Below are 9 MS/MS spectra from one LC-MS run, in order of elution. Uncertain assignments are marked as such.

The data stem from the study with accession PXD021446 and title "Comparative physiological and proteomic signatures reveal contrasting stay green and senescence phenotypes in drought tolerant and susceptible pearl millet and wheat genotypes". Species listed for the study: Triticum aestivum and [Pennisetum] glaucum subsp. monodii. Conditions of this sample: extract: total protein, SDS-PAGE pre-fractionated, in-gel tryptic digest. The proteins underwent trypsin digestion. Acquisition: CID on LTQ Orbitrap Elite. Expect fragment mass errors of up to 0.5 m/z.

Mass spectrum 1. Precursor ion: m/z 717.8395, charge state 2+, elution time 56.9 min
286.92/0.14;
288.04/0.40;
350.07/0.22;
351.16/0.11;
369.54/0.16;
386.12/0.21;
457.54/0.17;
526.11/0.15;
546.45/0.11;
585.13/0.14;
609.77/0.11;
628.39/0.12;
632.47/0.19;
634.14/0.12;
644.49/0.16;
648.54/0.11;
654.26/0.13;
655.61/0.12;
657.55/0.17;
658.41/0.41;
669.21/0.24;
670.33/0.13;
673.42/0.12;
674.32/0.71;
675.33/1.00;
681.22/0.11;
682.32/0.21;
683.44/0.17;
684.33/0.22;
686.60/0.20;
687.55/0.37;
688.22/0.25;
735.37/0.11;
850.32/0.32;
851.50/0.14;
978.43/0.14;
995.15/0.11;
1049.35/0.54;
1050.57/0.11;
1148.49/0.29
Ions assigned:
mz,ion
386.12,b3
585.13,b5
682.32,b6-H2O
735.37,y7
850.32,y8
851.50,y8 13C
978.43,y9
1049.35,y10
1148.49,y11
Putative IDs:
- DK[+43.0058]VAQDSDSEGLK - 0.85
- [+43.0058]-DKVAQDSDSEGLK - 0.05
The doubt is over which residue is modified.
Matched intensity: 24%; Cleavages seen: 5 of 12

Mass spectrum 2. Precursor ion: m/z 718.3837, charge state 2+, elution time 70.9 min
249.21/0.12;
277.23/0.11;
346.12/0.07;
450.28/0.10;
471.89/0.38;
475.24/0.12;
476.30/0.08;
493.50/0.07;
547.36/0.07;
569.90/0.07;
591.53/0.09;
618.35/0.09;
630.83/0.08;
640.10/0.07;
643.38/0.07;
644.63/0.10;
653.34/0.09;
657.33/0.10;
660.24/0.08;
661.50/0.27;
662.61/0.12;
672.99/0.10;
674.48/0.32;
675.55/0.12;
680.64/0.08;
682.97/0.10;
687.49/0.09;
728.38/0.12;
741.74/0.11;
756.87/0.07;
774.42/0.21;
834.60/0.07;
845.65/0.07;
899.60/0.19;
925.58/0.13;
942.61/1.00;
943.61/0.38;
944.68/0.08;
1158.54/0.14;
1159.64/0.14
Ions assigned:
mz,ion
346.12,y2
471.89,y8^2+
591.53,b5
643.38,y5-H2O
644.63,b6-H2O or y5-NH3
661.50,y5
662.61,y5 13C
774.42,y6
845.65,y7
925.58,y8-NH3
942.61,y8
943.61,y8 13C
Putative IDs:
- HLNEPALDTVK[+43.0058]R - 0.90
Matched intensity: 49%; Cleavages seen: 5 of 11

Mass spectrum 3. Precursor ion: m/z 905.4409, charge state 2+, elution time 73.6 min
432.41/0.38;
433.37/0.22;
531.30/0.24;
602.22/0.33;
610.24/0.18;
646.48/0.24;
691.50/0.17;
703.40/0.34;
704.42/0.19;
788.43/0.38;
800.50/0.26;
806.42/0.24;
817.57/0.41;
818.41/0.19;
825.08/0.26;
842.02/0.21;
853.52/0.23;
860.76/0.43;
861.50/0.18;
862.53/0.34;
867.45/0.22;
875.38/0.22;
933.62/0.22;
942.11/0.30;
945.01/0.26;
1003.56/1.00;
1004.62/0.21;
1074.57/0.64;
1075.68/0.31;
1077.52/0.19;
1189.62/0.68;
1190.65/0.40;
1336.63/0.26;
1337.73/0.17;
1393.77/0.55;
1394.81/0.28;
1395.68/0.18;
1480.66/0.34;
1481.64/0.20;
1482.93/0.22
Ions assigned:
mz,ion
432.41,y4
531.30,y5
602.22,b7-H2O
646.48,y6
703.40,y7
704.42,y7 13C
788.43,b9-H2O
800.50,y8-NH3
806.42,b9
817.57,y8
818.41,y8 13C
867.45,y18-H2O^2+
1003.56,y10
1004.62,y10 13C
1074.57,y11
1075.68,y11 13C
1189.62,y12
1190.65,y12 13C
1336.63,y13
1337.73,y13 13C
1393.77,y14
1394.81,y14 13C
1480.66,y15
1481.64,y15 13C
Putative IDs:
- GTVASGFDADANGDVSVVK as its M+1 isotope - 0.99
Matched intensity: 69%; Cleavages seen: 11 of 18

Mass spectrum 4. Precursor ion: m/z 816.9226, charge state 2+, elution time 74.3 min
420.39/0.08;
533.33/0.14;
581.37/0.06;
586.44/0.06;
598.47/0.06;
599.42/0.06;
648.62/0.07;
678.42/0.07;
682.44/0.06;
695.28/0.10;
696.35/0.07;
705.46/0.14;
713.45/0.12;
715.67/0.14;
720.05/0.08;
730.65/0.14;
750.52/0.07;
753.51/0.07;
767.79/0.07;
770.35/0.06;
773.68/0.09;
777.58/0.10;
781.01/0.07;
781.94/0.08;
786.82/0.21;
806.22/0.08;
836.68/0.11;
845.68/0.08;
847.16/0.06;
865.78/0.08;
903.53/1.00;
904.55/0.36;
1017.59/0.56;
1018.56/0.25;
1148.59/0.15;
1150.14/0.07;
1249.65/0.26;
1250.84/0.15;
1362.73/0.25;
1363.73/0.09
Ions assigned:
mz,ion
420.39,y4
533.33,y5
598.47,b5-H2O
705.46,y7
713.45,b6-NH3
903.53,y9
904.55,y9 13C
1017.59,y10
1018.56,y10 13C
1148.59,y11
1249.65,y12
1250.84,y12 13C
1362.73,y13
1363.73,y13 13C
Putative IDs:
- K[+43.0058]VLTMNPTGDLSSAR - 0.70
- [+43.0058]-KVLTMNPTGDLSSAR - 0.20
The doubt is over which residue is modified.

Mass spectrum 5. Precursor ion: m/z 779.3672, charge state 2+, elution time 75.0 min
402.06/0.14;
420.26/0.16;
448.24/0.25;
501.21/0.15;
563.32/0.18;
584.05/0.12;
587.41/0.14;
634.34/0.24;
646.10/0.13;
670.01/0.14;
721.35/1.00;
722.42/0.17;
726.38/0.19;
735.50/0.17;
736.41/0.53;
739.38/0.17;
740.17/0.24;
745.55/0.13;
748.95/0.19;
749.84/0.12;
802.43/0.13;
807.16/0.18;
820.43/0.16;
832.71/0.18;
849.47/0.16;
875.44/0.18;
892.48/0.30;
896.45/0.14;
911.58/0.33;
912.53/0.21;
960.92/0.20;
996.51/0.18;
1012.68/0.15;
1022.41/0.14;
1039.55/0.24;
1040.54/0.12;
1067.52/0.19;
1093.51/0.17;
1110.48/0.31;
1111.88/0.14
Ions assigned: -
Putative IDs: no confident match

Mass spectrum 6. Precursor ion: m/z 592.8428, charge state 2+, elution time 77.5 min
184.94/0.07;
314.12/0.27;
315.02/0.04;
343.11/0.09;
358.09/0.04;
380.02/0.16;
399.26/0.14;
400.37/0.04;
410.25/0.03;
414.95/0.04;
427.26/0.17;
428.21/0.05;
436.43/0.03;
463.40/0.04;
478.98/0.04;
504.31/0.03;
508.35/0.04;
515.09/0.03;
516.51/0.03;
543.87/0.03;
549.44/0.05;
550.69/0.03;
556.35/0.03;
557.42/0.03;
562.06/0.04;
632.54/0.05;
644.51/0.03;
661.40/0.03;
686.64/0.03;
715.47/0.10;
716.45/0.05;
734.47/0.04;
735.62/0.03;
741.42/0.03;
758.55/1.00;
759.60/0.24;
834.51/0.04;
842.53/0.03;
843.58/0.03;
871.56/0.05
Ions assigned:
mz,ion
314.12,b3
343.11,y3
380.02,y6^2+
399.26,a4
427.26,b4
428.21,b4 13C
436.43,y7^2+
661.40,y5
741.42,y6-NH3
758.55,y6
759.60,y6 13C
842.53,b7
871.56,y7
Putative IDs:
- LAEIPFK[+43.0058]PAR - 0.90
Matched intensity: 68%; Cleavages seen: 4 of 9

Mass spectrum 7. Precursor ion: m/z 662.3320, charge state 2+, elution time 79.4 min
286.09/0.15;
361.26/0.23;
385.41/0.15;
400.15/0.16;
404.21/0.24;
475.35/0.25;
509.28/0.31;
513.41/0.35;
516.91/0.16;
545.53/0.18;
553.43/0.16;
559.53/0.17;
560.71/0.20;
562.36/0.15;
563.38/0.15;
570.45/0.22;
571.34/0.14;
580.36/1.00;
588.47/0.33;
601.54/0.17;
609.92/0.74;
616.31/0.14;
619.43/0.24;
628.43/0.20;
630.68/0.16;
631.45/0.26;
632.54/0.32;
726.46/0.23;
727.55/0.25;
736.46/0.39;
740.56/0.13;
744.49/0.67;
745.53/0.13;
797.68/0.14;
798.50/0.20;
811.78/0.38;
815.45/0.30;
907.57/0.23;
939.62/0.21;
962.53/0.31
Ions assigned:
mz,ion
509.28,y5
562.36,y6-H2O
563.38,y6-NH3
570.45,b5-H2O
580.36,y6
588.47,b5
609.92,b12^2+ or y12-H2O^2+
628.43,b6-NH3
726.46,b7-H2O
736.46,y8
744.49,b7
745.53,b7 13C
798.50,b8-NH3
815.45,b8
907.57,y9
962.53,b9
Putative IDs:
- SSIEK[+43.0058]GVAFANAS - 0.90
Matched intensity: 53%; Cleavages seen: 5 of 12

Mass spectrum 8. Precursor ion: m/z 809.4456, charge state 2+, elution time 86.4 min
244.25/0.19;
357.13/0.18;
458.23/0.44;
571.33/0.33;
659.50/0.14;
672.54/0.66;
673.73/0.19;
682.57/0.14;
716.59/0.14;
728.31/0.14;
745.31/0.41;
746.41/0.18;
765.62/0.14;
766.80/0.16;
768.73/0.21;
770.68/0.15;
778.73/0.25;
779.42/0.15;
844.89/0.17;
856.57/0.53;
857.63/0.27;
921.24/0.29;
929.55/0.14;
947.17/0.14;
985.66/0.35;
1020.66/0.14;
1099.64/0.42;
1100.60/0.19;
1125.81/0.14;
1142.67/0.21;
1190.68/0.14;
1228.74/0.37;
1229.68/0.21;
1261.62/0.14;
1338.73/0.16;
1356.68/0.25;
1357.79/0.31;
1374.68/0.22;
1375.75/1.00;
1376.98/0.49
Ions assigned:
mz,ion
244.25,y2
357.13,y3
458.23,y4
571.33,y5
672.54,y6
673.73,y6 13C
745.31,b6-NH3
746.41,b6-NH3 13C
856.57,y8
857.63,y8 13C
929.55,b8-NH3
985.66,y9
1099.64,y10
1100.60,y10 13C
1142.67,b10-H2O
1228.74,y11
1229.68,y11 13C
1261.62,b11
1356.68,b12-H2O
1357.79,b12-NH3 or y12-H2O
1374.68,b12
1375.75,y12
Putative IDs:
- AK[+43.0058]FENEALTITLPK - 0.90
Matched intensity: 68%; Cleavages seen: 10 of 13

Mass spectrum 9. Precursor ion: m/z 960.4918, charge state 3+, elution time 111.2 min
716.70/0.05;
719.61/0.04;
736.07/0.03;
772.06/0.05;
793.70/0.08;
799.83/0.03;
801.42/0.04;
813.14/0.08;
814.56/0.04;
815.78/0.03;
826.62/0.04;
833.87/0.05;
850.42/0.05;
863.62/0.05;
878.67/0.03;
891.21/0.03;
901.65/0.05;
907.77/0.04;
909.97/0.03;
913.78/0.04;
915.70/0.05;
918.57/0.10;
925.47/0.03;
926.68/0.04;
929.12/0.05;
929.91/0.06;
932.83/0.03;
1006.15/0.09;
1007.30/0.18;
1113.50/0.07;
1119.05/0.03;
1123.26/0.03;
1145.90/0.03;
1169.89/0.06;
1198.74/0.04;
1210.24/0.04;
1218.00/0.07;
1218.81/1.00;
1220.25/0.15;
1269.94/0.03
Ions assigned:
mz,ion
793.70,y15^2+
850.42,b8-H2O
1006.15,y19^2+
Putative IDs:
- DLSQPIDVPVLDATVAAFYGTGSKEER as its M+1 isotope - 0.80
- something unlisted - 0.20